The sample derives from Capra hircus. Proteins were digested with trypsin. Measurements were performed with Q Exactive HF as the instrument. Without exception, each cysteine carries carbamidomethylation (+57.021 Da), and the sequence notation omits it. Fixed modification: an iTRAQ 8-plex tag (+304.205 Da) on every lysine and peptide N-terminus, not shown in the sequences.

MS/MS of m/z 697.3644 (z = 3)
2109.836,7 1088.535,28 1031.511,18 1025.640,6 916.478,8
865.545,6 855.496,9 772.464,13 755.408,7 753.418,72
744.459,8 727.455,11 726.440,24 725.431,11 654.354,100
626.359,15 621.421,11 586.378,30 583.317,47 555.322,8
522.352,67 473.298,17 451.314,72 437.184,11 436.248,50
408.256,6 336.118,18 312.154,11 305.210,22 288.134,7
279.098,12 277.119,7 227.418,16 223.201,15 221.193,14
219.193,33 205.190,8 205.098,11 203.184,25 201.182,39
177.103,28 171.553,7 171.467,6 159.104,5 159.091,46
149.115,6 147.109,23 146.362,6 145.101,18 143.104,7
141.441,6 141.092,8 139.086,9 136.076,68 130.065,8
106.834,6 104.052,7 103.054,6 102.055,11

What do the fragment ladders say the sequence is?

A precursor at m/z 697.3644 with charge 3+ means a neutral mass of 2089.071 Da.

Series: y; read from: C-terminus; start: water plus a proton (19.018):
y1 451.314: +432.296 = K(+304.21)
y2 522.352: +71.038 = A
y4 726.440: +204.088 = a gap that fits F + G (order open)
Remainder from the last y ion to MH+: 1363.64 = a gap, not read here

b-ion ladder, read starting at the N-terminus, from a single proton (1.007):
b1 436.248: +435.241 = M with the terminal +304.21
b2 583.317: +147.069 = F
b3 654.354: +71.037 = A
b4 753.418: +99.064 = V
b5 916.478: +163.060 = Y
b6 1031.511: +115.033 = D
b7 1088.535: +57.024 = G

b 1088.535 plus y 726.440 differs from the neutral mass plus two protons by 276.11 = a gap that fits E + F (order open)

That gives MFAVYDG<gap 276.11><gap 204.088>AK; these steps do not settle the rest.

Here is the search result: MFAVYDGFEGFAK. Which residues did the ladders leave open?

276.11 = FE (calculated 276.111)
204.088 = GF (calculated 204.090)
Whole peptide: calculated 2089.080 Da, measured 2089.071.

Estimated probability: 99%
What each peak is: 102.055 imm(E), 104.052 imm(M), 136.076 imm(Y), 277.119 internal FE, 305.210 cleaved tag, 336.118 internal YDG, 408.256 a1, 436.248 b1, 451.314 y1, 522.352 y2, 555.322 a2, 583.317 b2, 626.359 a3, 654.354 b3, 725.431 a4, 726.440 y4, 753.418 b4, 916.478 b5, 1031.511 b6, 1088.535 b7